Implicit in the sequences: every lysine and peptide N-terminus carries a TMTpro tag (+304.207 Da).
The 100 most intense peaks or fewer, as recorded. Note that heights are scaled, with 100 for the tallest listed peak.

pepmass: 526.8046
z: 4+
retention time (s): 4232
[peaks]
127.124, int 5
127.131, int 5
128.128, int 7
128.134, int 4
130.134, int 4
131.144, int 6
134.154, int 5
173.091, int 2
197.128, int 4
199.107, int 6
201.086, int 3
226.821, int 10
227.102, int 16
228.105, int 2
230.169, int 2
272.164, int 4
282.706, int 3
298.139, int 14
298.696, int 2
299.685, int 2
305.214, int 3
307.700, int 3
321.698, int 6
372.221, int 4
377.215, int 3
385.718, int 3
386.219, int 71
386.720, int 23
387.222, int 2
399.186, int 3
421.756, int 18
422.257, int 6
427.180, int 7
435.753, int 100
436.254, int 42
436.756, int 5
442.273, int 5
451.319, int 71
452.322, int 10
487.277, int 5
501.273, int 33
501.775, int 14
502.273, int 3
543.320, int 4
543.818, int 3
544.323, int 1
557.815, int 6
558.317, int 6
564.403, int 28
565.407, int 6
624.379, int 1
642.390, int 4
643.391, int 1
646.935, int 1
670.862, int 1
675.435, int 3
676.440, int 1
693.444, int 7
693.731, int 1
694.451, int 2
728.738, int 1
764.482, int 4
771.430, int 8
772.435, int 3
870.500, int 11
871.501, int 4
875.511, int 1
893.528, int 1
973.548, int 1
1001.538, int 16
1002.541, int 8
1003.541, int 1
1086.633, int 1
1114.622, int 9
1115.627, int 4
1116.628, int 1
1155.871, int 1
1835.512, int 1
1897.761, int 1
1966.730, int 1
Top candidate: HTVEVMIPEAEIK (high, 99%)
Mods: only the fixed ones
Precursor error: -0.1 ppm
Share of listed intensity explained: 91%
Backbone bonds with an ion: 12 of 12
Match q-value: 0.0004
Order taken from the database: none
Assigned peaks:
m/z 127.124: tag reporter
m/z 127.131: tag reporter
m/z 128.128: tag reporter
m/z 128.134: tag reporter
m/z 130.134: tag reporter
m/z 131.144: tag reporter
m/z 134.154: tag reporter
m/z 173.091: int EA-CO
m/z 199.107: int PE-CO
m/z 201.086: int EA
m/z 227.102: int PE
m/z 228.105: int PE iso1
m/z 272.164: b2²⁺
m/z 282.706: y2²⁺
m/z 298.139: int PEA
m/z 305.214: intact tag
m/z 321.698: b3²⁺
m/z 377.215: b4-H2O²⁺
m/z 386.219: b4²⁺
m/z 386.720: b4²⁺ iso1
m/z 387.222: b4²⁺ iso2
m/z 427.180: int PEAE
m/z 435.753: b5²⁺
m/z 436.254: b5²⁺ iso1
m/z 436.756: b5²⁺ iso2
m/z 442.273: b1
m/z 451.319: y1
m/z 452.322: y1 iso1
m/z 487.277: y6-NH3²⁺
m/z 501.273: b6²⁺
m/z 501.775: b6²⁺ iso1
m/z 502.273: b6²⁺ iso2
m/z 543.320: b2
m/z 544.323: b2 iso1
m/z 557.815: b7²⁺
m/z 558.317: b7²⁺ iso1
m/z 564.403: y2
m/z 565.407: y2 iso1
m/z 624.379: b3-H2O
m/z 642.390: b3
m/z 643.391: b3 iso1
m/z 670.862: b9²⁺
m/z 675.435: y3-H2O
m/z 676.440: y3-H2O iso1
m/z 693.444: y3
m/z 694.451: y3 iso1
m/z 764.482: y4
m/z 771.430: b4
m/z 772.435: b4 iso1
m/z 870.500: b5
m/z 871.501: b5 iso1
m/z 875.511: y5-H2O
m/z 893.528: y5
m/z 973.548: y6-NH3
m/z 1001.538: b6
m/z 1002.541: b6 iso1
m/z 1003.541: b6 iso2
m/z 1086.633: y7-NH3
m/z 1114.622: b7
m/z 1115.627: b7 iso1
m/z 1116.628: b7 iso2

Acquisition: Proteolysis: trypsin. The mass spectrometer used for acquisition was Orbitrap Fusion Lumos.